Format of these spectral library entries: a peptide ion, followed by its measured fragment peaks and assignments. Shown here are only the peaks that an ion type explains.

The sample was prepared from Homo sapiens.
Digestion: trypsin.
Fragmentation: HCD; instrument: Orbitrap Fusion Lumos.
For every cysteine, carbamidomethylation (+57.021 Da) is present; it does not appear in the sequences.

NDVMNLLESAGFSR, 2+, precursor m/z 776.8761
202.081/26 "a_2"
230.076/60 "b_2"
329.146/73 "b_3"
624.315/31 "y_6"
753.353/73 "y_7"
866.433/100 "y_8"
979.529/38 "y_9"
1093.566/71 "y_10"
1224.607/94 "y_11"
Assignment confidence: 0.99

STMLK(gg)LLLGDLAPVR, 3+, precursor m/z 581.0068
161.091/12 "a_2"
175.118/10 "y_1"
189.087/10 "b_2"
286.140/11 "int LGD"
371.239/30 "y_3"
442.277/38 "y_4"
469.314/22 "int LK(gg)L"
555.361/39 "y_5"
670.388/19 "y_6"
727.411/100 "y_7"
788.432/13 "b_6"
840.492/44 "y_8"
1066.666/20 "y_10"
Assignment confidence: 0.99

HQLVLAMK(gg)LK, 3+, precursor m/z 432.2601
129.101/23 "y_1-H2O"
130.086/19 "y_1-NH3"
147.113/22 "y_1"
260.195/16 "y_2"
266.124/49 "b_2"
361.199/33 "b_3-H2O"
379.209/64 "b_3"
450.286/16 "a_4"
478.278/100 "b_4"
502.334/33 "y_3"
591.363/20 "b_5"
633.376/43 "y_4"
704.416/51 "y_5"
Assignment confidence: 0.99

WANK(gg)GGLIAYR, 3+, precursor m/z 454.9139
136.075/18 "Y immonium"
159.092/66 "W immonium"
175.119/33 "y_1"
338.180/21 "y_2"
409.220/100 "y_3"
522.302/61 "y_4"
692.410/20 "y_6"
749.432/37 "y_7"
Assignment confidence: 0.99